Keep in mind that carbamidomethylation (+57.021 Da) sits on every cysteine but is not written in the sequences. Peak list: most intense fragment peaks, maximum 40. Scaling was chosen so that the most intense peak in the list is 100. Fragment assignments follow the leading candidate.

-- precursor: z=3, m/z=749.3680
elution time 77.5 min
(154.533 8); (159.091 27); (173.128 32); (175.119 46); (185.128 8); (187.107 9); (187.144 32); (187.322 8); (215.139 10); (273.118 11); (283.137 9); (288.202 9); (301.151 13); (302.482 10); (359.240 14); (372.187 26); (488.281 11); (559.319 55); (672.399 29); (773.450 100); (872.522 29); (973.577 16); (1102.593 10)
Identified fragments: 175.12 [y1 +R], 288.20 [y2 +I], 359.24 [y3 +A], 488.28 [y4 +E], 559.32 [y5 +A], 672.40 [y6 +I], 773.45 [y7 +T], 872.52 [y8 +V], 187.11 [b2 +VS], 301.15 [b3 +N], 372.19 [b4 +A], 283.14 [b3-H2O], 185.13 [internal IA], 187.14 [internal TI-CO], 215.14 [internal TI], 273.12 [internal SNA], 159.09 [imm. W]
Plausible peptides: {"VSNAWGGTCGPGETVTIAEAIR": 0.50, "VSNAWGSACGPGETVTIAEAIR": 0.50}
The evidence is split between these peptides.
Neutral mass: 2245.082 Da

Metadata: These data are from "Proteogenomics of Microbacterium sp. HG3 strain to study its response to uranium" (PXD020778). The sample is from Microbacterium sp. Recorded for this sample: strain: HG3. Protease for the digest: trypsin. Acquired on Q Exactive HF.